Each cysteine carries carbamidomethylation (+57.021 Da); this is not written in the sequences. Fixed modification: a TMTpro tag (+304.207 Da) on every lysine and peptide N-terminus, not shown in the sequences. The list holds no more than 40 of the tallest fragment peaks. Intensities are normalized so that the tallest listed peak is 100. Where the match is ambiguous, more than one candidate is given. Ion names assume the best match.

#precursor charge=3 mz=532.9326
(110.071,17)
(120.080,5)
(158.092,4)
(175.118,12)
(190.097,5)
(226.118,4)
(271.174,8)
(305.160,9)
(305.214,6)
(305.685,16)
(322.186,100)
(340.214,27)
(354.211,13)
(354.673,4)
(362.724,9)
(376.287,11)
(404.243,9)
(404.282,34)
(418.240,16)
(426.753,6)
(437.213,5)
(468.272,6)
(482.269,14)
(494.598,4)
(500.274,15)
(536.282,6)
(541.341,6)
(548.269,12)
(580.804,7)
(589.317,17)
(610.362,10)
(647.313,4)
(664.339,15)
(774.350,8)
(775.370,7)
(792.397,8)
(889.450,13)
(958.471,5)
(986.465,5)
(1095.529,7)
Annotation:
322.186  y2
404.282  b1
589.317  b8-H3PO4(2+)
110.071  imm(H)
418.240  b5-H3PO4(2+)
305.685  b3-H3PO4(2+)
500.274  precursor-H3PO4(3+)
664.339  y5
482.269  b6-H3PO4(2+)
889.450  y7
354.211  b4-H3PO4(2+)
175.118  y1
548.269  y9-H3PO4(2+)
376.287  a1
610.362  b3-H3PO4
305.160  y2-NH3
792.397  y6
271.174  b2(2+)
1095.529  y9-H3PO4
775.370  y6-NH3
541.341  b2
305.214  tag ion
536.282  y4
120.080  imm(F)
958.471  y8-H3PO4
437.213  y3
226.118  internal PQ
354.673  b3(2+)
158.092  y1-NH3
647.313  y5-NH3
Ranking:
* VHS[+79.9663]PQQVDFR (99%)
Calculated monoisotopic mass: 1595.7782 Da
Intensity explained: 82%
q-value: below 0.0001
Protein: Myosin light chain kinase, smooth muscle (MYLK, Q15746)
Location: 945-954
Taxon: Homo sapiens
Observed mass: 1595.776 Da

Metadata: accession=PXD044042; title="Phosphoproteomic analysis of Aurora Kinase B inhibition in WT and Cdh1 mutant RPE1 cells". The sample comes from Homo sapiens. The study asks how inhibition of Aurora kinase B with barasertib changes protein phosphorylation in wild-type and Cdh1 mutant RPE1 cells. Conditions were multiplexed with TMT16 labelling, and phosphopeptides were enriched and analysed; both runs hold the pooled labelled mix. Sample details: strain: RPE1; material: cells; tmt mix: wild type and Cdh1 mutant, barasertib and untreated. Digestion of the proteins employed trypsin. Note that the data were acquired on Orbitrap Eclipse with HCD fragmentation.